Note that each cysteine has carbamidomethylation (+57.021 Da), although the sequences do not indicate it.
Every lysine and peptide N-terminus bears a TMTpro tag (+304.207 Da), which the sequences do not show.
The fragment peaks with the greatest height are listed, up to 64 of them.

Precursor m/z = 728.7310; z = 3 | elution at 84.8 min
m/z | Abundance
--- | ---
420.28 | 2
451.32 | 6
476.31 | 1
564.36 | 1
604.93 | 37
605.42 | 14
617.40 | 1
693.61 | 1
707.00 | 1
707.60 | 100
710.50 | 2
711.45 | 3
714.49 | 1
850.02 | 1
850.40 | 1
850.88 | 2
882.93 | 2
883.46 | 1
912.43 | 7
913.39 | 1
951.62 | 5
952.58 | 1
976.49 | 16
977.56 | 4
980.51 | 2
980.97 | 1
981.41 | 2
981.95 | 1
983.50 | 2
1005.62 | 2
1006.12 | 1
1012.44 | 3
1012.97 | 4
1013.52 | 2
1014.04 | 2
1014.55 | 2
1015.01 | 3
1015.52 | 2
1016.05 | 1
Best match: DFFM(ox)DTRPGLVVPLTR - 0.90
Modified residues: oxidation on M4
Elemental formula: C93[13C]7H159N23[15N]2O27S
Monoisotopic mass: 2183.1734 Da
Mass error: -1.0 ppm
Cleavages seen: 4 of 15
From protein: Uncharacterized protein (KY5_6407c, A0A291QJ05)
Order not fixed by the main ion series: F2-D5, T6-R7, P8-T15
Explained peaks: 604.93 y(11)++, 882.93 y(15)++, 951.62 y(9), 952.58 y(9) 13C, 976.49 b(5), 977.56 b(5) 13C, 1005.62 b(15)++

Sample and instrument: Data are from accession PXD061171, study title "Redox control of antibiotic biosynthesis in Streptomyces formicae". Taxon: Streptomyces formicae. Sample details: material: whole-cell biomass; medium: SFM agar; time: 5 days growth. Proteolytic enzyme: trypsin. These are CID spectra acquired on Orbitrap Eclipse. Fragment masses are of low resolution, good to about 0.5 m/z.